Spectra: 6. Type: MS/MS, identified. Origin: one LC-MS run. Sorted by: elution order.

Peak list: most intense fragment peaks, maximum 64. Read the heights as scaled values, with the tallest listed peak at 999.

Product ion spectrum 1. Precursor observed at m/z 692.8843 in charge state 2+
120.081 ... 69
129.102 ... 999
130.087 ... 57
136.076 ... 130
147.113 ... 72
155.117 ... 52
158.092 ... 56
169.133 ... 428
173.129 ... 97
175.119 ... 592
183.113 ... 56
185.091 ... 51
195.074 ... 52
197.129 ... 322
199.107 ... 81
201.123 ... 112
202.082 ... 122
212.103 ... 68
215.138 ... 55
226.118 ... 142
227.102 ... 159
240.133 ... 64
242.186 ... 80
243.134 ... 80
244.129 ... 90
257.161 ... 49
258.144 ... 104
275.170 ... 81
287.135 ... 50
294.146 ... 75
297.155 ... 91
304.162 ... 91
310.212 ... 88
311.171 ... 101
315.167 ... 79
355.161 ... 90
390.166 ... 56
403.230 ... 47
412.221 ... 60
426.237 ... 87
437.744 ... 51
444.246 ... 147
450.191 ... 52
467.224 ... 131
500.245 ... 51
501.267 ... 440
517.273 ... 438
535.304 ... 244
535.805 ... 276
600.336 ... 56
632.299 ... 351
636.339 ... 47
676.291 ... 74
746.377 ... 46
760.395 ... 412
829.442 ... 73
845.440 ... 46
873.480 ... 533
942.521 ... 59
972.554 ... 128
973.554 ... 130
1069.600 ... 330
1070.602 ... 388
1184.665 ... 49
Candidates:
#1 ISNPVLKDNVER isolated at M+1	0.99
Monoisotopic mass: 1382.7518 Da | Stretches of unproven order: I1-S2
Assigned peaks: {"158.092": "y(1)-NH3", "173.129": "a(2)", "175.119": "y(1)", "183.113": "b(2)-H2O", "201.123": "b(2)", "287.135": "y(2)-NH3", "297.155": "b(3)-H2O", "304.162": "y(2)", "310.212": "int PVL", "311.171": "int NPV", "315.167": "b(3)", "403.230": "y(3)", "412.221": "b(4)", "500.245": "y(4)-NH3", "517.273": "y(4)", "535.304": "y(9)^2", "535.805": "y(9)^2 M+1", "632.299": "y(5)", "760.395": "y(6)", "873.480": "y(7)", "972.554": "y(8)", "973.554": "y(8) M+1", "1069.600": "y(9)", "1070.602": "y(9) M+1"}

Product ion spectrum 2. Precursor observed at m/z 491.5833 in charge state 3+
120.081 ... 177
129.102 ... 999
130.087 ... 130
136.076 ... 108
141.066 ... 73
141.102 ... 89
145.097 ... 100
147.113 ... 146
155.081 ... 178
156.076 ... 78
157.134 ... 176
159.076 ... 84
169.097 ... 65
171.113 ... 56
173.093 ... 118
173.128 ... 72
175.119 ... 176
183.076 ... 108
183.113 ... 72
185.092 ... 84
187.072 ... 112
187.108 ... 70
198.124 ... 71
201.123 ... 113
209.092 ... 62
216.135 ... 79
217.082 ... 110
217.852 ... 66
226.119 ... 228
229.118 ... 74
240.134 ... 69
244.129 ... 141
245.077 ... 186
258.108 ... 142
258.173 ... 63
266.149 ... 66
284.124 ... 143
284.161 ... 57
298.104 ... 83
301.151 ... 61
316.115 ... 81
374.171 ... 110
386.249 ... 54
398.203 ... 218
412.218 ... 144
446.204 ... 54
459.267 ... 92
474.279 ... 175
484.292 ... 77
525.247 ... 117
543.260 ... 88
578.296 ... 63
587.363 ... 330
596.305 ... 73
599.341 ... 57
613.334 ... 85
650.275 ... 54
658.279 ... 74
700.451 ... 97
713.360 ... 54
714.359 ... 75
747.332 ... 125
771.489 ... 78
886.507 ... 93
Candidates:
#1 EADEAADAIINGRK	0.99
Monoisotopic mass: 1471.7267 Da | Stretches of unproven order: E1-D3, E4-A6, N11-R13
Assigned peaks: {"129.102": "y(1)-H2O", "130.087": "y(1)-NH3", "147.113": "y(1)", "173.093": "a(2)", "183.076": "b(2)-H2O", "298.104": "b(3)-H2O", "316.115": "b(3)", "386.249": "y(7)^2", "474.279": "y(4)", "587.363": "y(5)", "700.451": "y(6)", "771.489": "y(7)", "886.507": "y(8)"}

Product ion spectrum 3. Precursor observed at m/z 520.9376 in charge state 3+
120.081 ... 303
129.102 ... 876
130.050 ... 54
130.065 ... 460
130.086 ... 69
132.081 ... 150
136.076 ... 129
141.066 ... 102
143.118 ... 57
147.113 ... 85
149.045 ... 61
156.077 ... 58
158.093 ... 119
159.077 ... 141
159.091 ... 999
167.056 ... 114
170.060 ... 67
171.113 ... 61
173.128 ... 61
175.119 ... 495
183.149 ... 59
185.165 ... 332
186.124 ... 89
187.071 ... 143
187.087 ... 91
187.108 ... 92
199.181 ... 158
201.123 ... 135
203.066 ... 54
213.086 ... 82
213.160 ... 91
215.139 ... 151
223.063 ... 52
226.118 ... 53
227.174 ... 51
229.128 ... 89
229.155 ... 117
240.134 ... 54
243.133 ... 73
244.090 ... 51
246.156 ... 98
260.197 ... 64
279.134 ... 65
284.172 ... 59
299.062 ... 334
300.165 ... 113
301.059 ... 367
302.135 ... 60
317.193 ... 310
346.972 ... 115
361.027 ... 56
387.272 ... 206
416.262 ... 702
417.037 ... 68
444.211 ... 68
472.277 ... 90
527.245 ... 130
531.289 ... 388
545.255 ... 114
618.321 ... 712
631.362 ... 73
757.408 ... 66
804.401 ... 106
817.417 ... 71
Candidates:
#1 IVKGEETWSDVAAR	0.99
Monoisotopic mass: 1559.7944 Da | Stretches of unproven order: I1-V2, K3-T7
Assigned peaks: {"143.118": "int VA-CO", "158.093": "y(1)-NH3", "159.077": "int GE-CO", "159.091": "imm. W", "171.113": "int VA", "175.119": "y(1)", "185.165": "a(2)", "186.124": "int KG", "187.071": "int GE", "203.066": "int SD", "213.160": "b(2)", "229.128": "y(2)-NH3", "246.156": "y(2)", "300.165": "y(3)-NH3", "302.135": "int SDV", "317.193": "y(3)", "416.262": "y(4)", "444.211": "int KGEE", "531.289": "y(5)", "618.321": "y(6)", "757.408": "b(7)", "804.401": "y(7)"}

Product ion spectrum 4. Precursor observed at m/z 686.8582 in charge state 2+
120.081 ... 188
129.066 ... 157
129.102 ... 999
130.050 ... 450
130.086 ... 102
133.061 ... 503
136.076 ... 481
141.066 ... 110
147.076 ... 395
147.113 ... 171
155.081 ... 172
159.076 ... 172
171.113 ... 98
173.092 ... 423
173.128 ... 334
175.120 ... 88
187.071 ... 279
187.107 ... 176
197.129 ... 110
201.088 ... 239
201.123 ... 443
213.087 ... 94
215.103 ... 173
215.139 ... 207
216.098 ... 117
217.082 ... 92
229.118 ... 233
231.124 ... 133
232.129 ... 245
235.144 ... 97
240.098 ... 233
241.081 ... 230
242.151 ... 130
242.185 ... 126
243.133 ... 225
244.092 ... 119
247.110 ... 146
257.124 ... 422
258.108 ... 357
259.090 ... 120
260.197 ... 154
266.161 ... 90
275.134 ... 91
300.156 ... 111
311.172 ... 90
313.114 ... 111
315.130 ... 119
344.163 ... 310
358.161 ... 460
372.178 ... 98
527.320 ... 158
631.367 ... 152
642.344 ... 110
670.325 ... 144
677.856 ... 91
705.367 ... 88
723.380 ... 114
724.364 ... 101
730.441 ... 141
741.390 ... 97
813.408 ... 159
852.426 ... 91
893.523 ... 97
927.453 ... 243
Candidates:
#1 GEIKVDGNNLTVN	0.99
Monoisotopic mass: 1371.6994 Da | Stretches of unproven order: G1-E2, K4-V5, G7-N8, L10-T11
Assigned peaks: {"133.061": "y(1)", "159.076": "a(2)", "187.071": "b(2)", "215.103": "y(2)-NH3", "232.129": "y(2)", "300.156": "b(3)", "527.320": "b(5)", "642.344": "b(6)", "677.856": "p-H2O^2", "813.408": "b(8)", "927.453": "b(9)"}

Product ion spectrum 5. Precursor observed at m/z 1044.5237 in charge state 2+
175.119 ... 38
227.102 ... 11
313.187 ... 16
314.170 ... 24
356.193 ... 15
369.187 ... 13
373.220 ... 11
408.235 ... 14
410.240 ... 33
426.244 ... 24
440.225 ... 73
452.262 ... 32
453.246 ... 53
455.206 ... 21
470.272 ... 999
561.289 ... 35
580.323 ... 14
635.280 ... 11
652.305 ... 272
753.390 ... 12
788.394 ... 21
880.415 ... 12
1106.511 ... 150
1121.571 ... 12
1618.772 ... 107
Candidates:
#1 LLGNDPELDPDRPADPPTR	0.90
Monoisotopic mass: 2087.0283 Da | Stretches of unproven order: L1-D5, P6-D9, P10-R12, P13-D15, P17-T18
Assigned peaks: {"175.119": "y(1)", "227.102": "int PE", "356.193": "y(3)-NH3", "369.187": "int PDR", "373.220": "y(3)", "440.225": "int DRPA", "452.262": "y(4)-H2O", "453.246": "y(4)-NH3", "470.272": "y(4)", "561.289": "y(10)^2", "652.305": "int PDRPAD", "753.390": "y(7)", "788.394": "y(14)^2", "1121.571": "y(10)", "1618.772": "b(15)"}

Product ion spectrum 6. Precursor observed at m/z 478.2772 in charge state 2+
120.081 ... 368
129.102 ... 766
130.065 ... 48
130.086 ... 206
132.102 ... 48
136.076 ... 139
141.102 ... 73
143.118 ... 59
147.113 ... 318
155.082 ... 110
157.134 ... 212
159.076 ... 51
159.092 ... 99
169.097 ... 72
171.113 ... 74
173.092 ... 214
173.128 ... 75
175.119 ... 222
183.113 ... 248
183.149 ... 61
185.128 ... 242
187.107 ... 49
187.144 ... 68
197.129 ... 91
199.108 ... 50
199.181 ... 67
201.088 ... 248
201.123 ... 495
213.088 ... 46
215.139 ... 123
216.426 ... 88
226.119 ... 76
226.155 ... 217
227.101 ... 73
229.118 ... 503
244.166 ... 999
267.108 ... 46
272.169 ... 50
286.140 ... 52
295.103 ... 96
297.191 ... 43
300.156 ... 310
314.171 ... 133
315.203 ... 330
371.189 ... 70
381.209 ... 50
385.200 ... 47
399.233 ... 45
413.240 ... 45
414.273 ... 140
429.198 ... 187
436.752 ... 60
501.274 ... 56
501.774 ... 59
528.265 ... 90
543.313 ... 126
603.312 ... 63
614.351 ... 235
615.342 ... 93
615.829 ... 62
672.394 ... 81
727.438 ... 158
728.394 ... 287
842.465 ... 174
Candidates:
#1 IDLAEVAPK	0.99
Monoisotopic mass: 954.5386 Da | Stretches of unproven order: none
Assigned peaks: {"129.102": "y(1)-H2O", "130.086": "y(1)-NH3", "147.113": "y(1)", "201.123": "a(2)", "226.155": "y(2)-H2O", "229.118": "b(2)", "244.166": "y(2)", "297.191": "y(3)-H2O", "300.156": "int DLA", "314.171": "int LAE", "315.203": "y(3)", "413.240": "b(4)", "414.273": "y(4)", "429.198": "int DLAE", "543.313": "y(5)", "614.351": "y(6)", "727.438": "y(7)", "842.465": "y(8)"}

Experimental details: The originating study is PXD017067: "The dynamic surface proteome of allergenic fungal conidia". Experimental condition: organism: Alternaria alternata; material: resting conidia. For digestion, trypsin was used. Spectra from Q Exactive.